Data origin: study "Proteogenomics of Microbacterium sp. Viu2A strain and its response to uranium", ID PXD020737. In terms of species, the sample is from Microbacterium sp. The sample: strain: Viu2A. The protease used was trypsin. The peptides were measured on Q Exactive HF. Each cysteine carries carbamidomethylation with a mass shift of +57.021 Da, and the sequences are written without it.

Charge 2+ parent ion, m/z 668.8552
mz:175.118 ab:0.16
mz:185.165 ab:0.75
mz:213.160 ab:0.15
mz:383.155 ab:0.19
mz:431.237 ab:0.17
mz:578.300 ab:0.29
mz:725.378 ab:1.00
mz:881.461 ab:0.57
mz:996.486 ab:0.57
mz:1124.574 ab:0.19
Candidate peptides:
1. VLQDGVFFAANR, probability 0.99
Modifications: none | Molecular formula: C61H93N17O17 | Monoisotopic mass: 1335.6935 Da | Precursor mass error: +1.7 ppm
Fragment annotation: {"725.378": "y6", "185.165": "a2", "881.461": "y8", "996.486": "y9", "578.300": "y5", "431.237": "y4", "175.118": "y1", "213.160": "b2"}